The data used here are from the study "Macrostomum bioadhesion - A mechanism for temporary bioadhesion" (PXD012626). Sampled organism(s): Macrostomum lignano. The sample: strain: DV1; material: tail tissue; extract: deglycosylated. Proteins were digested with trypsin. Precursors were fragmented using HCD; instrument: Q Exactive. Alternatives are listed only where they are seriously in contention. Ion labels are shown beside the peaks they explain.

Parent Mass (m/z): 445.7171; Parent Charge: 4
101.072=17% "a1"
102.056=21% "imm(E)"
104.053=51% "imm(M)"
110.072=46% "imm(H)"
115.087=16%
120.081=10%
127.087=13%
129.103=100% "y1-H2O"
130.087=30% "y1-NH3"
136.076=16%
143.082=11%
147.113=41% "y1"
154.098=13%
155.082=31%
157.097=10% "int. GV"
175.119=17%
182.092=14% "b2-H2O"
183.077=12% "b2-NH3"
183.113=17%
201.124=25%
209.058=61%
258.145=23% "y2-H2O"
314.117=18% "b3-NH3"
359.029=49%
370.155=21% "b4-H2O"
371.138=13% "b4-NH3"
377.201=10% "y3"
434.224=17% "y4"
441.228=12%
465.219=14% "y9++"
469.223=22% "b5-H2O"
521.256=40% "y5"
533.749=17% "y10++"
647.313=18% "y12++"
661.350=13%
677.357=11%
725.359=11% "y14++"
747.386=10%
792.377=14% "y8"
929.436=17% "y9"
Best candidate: QAMGVVQHHDGVSGTEK 99%
Chemical formula: C73H118N24O26S
Monoisotopic mass: 1778.8370 Da
Explained intensity: 65%
Backbone bonds with an ion: 9 of 16
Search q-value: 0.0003
Neutral mass: 1778.839 Da
Stretches of unproven order: Q1-M3, G4-V5, V6-Q7, D10-V12, T15-E16